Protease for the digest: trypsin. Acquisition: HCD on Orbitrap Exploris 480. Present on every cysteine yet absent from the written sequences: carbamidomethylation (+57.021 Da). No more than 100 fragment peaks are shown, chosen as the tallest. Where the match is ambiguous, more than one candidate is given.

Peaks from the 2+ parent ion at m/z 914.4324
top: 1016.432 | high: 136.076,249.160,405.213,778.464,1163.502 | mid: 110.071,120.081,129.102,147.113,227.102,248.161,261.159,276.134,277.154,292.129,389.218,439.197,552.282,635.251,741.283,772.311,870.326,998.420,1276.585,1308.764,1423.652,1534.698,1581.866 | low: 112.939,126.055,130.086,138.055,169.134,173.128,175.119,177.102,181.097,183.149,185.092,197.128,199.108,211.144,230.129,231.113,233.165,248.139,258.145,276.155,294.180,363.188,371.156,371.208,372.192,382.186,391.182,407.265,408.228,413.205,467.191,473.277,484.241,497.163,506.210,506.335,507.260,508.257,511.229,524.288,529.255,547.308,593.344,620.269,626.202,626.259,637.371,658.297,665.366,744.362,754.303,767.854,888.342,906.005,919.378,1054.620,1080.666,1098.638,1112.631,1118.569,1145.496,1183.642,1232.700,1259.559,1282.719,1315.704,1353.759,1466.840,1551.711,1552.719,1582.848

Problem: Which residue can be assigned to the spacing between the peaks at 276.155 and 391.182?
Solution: Peak-to-peak difference 115.027; matches aspartate (D), residue mass 115.027.

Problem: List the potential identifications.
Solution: IYQFLFPFHEDDEK (0.99)

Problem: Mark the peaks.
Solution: y1 147.113; y2 276.155; y3 391.182; y4 506.210; y5 635.251; y6 772.311; y7 919.378; y8 1016.432; y9 1163.502; y10 1276.585; y11 1423.652; y12 1551.711; b2 277.154; b3 405.213; b4 552.282; b5 665.366; b12 1552.719; y1-H2O 129.102; y1-NH3 130.086; y2-H2O 258.145; y6-H2O 754.303; y8-H2O 998.420; y9-H2O 1145.496; y10-NH3 1259.559; b12-H2O 1534.698; b12-H2O²⁺ 767.854; a2 249.160; a4 524.288; a5 637.371; FL-CO internal 233.165; QF-CO internal 248.139; FL internal 261.159; QF internal 276.134; YQ internal 292.129; PFH internal 382.186; QFL internal 389.218; FLF internal 408.228; YQF internal 439.197; HEDD internal 497.163; PFHE internal 511.229; FPFH internal 529.255; PFHED internal 626.259; PFHEDD internal 741.283; imm H 110.071; imm F 120.081; imm Y 136.076

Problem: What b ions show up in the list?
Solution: b2, b3, b4, b5 and b12.

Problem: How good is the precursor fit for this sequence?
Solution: The m/z should be 914.4331 in theory, so the error is -0.7 ppm.

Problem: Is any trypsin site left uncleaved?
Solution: None.

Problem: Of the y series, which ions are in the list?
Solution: y1, y2, y3, y4, y5, y6, y7, y8, y9, y10, y11 and y12.